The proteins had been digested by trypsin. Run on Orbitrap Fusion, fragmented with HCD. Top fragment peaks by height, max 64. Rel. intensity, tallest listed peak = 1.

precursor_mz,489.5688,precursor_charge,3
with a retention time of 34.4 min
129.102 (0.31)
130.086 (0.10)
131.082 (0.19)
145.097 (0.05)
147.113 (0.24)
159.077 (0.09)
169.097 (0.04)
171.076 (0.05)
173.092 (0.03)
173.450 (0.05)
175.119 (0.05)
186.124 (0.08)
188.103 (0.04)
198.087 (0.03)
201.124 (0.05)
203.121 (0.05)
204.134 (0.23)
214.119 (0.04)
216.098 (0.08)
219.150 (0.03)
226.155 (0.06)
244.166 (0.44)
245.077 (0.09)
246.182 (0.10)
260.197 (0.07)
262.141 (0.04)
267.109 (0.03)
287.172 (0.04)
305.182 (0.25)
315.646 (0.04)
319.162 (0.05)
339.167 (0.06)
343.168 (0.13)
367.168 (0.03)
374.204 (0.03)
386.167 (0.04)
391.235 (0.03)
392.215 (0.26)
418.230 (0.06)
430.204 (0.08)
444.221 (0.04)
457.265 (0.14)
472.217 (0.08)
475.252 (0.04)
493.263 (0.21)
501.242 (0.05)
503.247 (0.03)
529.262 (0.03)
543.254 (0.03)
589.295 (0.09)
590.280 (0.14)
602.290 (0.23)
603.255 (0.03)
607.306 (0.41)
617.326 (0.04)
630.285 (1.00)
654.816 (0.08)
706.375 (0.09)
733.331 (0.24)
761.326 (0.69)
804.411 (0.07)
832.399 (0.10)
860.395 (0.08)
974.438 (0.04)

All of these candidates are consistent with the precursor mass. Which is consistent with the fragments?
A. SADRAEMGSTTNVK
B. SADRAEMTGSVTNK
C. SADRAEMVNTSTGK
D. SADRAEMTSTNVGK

Answer: C
b and y ion matches: 10 for A, 10 for B, 16 for C and 10 for D.

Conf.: 0.99
Marked peaks: 147.113 = y1, 204.134 = y2, 305.182 = y3, 392.215 = y4, 493.263 = y5, 607.306 = y6, 706.375 = y7, 654.816 = y12++, 159.077 = b2, 430.204 = b4, 501.242 = b5, 630.285 = b6, 315.646 = b6++, 761.326 = b7, 860.395 = b8, 974.438 = b9, 129.102 = y1-H2O, 130.086 = y1-NH3, 186.124 = y2-H2O, 287.172 = y3-H2O, 374.204 = y4-H2O, 475.252 = y5-H2O, 589.295 = y6-H2O, 590.280 = y6-NH3, 131.082 = a2, 602.290 = a6, 733.331 = a7, 832.399 = a8, 188.103 = internal NT-CO, 198.087 = internal NT-H2O, 214.119 = internal VN, 216.098 = internal NT, 472.217 = internal DRAE